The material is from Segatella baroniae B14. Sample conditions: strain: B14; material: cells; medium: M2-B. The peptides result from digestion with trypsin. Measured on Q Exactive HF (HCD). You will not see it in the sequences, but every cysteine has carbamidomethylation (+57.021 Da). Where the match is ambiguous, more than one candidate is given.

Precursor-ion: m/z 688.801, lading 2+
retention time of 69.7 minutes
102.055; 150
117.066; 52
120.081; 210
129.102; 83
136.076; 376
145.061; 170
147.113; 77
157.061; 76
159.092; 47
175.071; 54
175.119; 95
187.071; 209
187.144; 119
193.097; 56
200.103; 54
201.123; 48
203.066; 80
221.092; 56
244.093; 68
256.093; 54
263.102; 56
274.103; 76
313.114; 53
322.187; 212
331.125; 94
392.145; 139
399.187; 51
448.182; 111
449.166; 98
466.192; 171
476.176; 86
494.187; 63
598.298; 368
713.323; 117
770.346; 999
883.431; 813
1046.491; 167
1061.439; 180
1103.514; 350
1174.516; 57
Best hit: SGEGYLGDFEFR
Assignment confidence: 90%
Modified residues: none; Theoretical neutral mass: 1375.6044 Da; Backbone bonds with an ion: 9 of 11; Source protein: Putative lipoprotein (PBR_0584, D8DXS7); Position in protein: 130-141; Precursor neutral mass: 1375.587 Da; Residues the ladder does not order: S1-G2, F9-E10
Marked peaks:
| m/z | ion |
|---|---|
| 175.119 | y1 |
| 322.187 | y2 |
| 598.298 | y4 |
| 713.323 | y5 |
| 770.346 | y6 |
| 883.431 | y7 |
| 1046.491 | y8 |
| 1103.514 | y9 |
| 145.061 | b2 |
| 274.103 | b3 |
| 331.125 | b4 |
| 494.187 | b5 |
| 256.093 | b3-H2O |
| 313.114 | b4-H2O |
| 476.176 | b5-H2O |
| 117.066 | a2 |
| 466.192 | a5 |
| 187.071 | internal GE |
| 193.097 | internal GY-CO |
| 221.092 | internal GY |
| 244.093 | internal GEG |
| 263.102 | internal DF |
| 392.145 | internal DFE |
| 449.166 | internal GDFE |
| 102.055 | E immonium |
| 120.081 | F immonium |
| 136.076 | Y immonium |